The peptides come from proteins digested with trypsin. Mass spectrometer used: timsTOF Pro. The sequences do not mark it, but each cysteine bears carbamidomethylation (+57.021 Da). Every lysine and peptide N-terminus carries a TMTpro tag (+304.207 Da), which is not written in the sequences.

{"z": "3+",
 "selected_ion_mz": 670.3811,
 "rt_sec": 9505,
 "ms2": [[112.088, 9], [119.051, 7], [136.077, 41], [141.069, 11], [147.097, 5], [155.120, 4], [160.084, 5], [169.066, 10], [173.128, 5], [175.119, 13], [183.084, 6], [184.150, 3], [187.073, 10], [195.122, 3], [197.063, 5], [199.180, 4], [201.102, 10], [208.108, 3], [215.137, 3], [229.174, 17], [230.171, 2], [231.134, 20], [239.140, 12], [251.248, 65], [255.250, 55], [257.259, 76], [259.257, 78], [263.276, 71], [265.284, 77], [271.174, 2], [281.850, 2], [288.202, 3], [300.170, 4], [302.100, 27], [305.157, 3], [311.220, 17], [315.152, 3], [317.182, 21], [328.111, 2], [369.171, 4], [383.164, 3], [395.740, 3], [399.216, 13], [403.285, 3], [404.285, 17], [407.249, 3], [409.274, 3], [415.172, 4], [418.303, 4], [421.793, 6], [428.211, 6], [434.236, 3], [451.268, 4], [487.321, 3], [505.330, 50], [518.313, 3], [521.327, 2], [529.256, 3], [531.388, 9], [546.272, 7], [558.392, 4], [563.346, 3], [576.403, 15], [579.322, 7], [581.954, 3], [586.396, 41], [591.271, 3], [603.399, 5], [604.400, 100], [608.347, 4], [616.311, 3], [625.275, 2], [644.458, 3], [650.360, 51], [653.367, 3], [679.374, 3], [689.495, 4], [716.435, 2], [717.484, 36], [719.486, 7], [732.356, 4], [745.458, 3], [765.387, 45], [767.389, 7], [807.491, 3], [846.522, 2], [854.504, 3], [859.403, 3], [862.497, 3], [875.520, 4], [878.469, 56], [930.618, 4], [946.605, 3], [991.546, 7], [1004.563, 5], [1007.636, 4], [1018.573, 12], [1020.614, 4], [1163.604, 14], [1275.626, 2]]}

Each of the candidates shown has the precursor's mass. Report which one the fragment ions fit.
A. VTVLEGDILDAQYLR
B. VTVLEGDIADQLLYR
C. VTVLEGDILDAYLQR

A
The b and y ion matches total 15 for A, 11 for B and 13 for C.

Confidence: 99%
Ion assignments: b3 (604.400) | y7 (878.469) | y5 (650.360) | b2 (505.330) | y6 (765.387) | b3-H2O (586.396) | Imm-Y (136.077) | b4 (717.484) | int. EGD (302.100) | b1 (404.285) | a3 (576.403) | y10 (1163.604) | y1 (175.119) | b7 (1018.573) | Imm-R-NH3 (112.088) | y4 (579.322) | y8 (991.546) | int. LDAQ (428.211) | y3 (451.268) | b2-H2O (487.321) | y3-NH3 (434.236) | y2 (288.202) | y11-NH3 (1275.626) | b5 (846.522) | y2-NH3 (271.174)